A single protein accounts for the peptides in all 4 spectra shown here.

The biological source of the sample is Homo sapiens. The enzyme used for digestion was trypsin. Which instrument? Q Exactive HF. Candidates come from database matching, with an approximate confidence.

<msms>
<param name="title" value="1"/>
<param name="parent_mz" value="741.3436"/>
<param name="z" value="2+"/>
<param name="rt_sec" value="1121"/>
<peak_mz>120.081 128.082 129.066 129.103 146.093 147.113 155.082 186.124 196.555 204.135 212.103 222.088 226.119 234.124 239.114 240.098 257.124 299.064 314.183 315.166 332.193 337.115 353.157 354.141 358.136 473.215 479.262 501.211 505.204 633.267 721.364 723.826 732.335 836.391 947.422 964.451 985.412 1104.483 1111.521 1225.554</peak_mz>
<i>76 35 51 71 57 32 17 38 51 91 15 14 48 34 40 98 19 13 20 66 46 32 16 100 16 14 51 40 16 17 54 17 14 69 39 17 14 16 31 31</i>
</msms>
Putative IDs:
- QQNFQDNQFQGK, probability 99%
Interpreted peaks: 120.08 [immonium F]; 129.10 [y1-H2O]; 147.11 [y1]; 186.12 [y2-H2O]; 204.14 [y2]; 239.11 [b2-H2O]; 240.10 [b2-NH3]; 257.12 [b2]; 314.18 [y3-H2O]; 315.17 [y3-NH3]; 332.19 [y3]; 353.16 [b3-H2O]; 354.14 [b3-NH3]; 358.14 [internal QDN]; 479.26 [y4]; 501.21 [b4-NH3]; 505.20 [internal NFQD]; 721.36 [y6]; 732.34 [p-H2O^2+]; 836.39 [y7]; 947.42 [y8-NH3]; 964.45 [y8]; 985.41 [b8-H2O]; 1111.52 [y9]; 1225.55 [y10]

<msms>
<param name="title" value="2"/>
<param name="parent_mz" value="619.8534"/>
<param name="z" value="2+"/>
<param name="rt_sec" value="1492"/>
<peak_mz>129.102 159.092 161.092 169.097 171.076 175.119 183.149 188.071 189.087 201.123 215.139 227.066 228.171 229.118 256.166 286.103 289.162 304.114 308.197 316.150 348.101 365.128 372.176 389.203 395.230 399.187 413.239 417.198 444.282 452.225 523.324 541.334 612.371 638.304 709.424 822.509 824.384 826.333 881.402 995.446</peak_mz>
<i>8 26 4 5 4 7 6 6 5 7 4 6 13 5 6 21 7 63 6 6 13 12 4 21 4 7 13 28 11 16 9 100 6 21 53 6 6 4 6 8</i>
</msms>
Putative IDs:
- TSDLIPAPPLSK, probability 99%
Interpreted peaks: 129.10 [y1-H2O]; 161.09 [a2]; 169.10 [internal PA]; 171.08 [b2-H2O]; 189.09 [b2]; 201.12 [internal LS]; 229.12 [internal DL]; 286.10 [b3-H2O]; 304.11 [b3]; 308.20 [internal PPL]; 316.15 [internal SDL]; 389.20 [a4]; 395.23 [internal PPLS]; 399.19 [b4-H2O]; 417.20 [b4]; 444.28 [y4]; 523.32 [y5-H2O]; 541.33 [y5]; 612.37 [y6]; 709.42 [y7]; 822.51 [y8]

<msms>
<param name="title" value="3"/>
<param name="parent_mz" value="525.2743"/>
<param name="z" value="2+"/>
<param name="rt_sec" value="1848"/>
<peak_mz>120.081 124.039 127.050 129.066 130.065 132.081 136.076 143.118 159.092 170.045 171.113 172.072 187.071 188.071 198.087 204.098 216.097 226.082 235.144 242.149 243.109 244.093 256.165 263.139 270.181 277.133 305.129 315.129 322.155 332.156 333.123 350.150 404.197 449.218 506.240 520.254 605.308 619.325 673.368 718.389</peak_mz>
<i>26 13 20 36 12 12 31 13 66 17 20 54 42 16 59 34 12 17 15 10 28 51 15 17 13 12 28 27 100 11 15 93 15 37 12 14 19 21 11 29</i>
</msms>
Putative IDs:
- WYVVGLAGNA, probability 99%
Interpreted peaks: 129.07 [internal AG]; 136.08 [immonium Y]; 143.12 [internal GL-CO]; 159.09 [immonium W]; 171.11 [internal GL]; 172.07 [internal GN]; 187.07 [y2-NH3]; 204.10 [y2]; 235.14 [internal YV-CO]; 242.15 [internal GLA]; 243.11 [y3-H2O]; 244.09 [y3-NH3]; 256.17 [internal VVG]; 263.14 [internal YV]; 270.18 [internal VGL]; 315.13 [y4-NH3]; 322.16 [a2]; 332.16 [y4]; 350.15 [b2]; 449.22 [b3]; 605.31 [b5]; 718.39 [b6]

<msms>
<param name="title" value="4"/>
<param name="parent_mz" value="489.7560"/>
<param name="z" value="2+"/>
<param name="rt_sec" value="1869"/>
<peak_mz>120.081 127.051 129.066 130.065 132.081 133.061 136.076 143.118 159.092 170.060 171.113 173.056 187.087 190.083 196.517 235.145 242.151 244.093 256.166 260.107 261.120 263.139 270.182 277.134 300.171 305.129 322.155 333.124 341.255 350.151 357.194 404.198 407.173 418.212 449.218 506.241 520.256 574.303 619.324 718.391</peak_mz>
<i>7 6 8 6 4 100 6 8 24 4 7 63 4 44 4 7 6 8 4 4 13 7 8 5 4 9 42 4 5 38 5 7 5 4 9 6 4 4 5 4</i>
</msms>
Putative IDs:
- WYVVGLAGN, probability 99%
Interpreted peaks: 129.07 [internal AG]; 133.06 [y1]; 136.08 [immonium Y]; 143.12 [internal GL-CO]; 159.09 [immonium W]; 171.11 [internal GL]; 173.06 [y2-NH3]; 190.08 [y2]; 235.15 [internal YV-CO]; 242.15 [internal GLA]; 244.09 [y3-NH3]; 256.17 [internal VVG]; 261.12 [y3]; 263.14 [internal YV]; 270.18 [internal VGL]; 322.16 [a2]; 350.15 [b2]; 449.22 [b3]; 718.39 [b6]

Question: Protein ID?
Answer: Neutrophil gelatinase-associated lipocalin (LCN2, P80188).

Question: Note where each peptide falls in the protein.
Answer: TSDLIPAPPLSK (24-35), QQNFQDNQFQGK (39-50), WYVVGLAGN (51-59), WYVVGLAGNA (51-60).

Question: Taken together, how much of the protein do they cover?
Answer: Of 198 residues, they cover 34 (17%).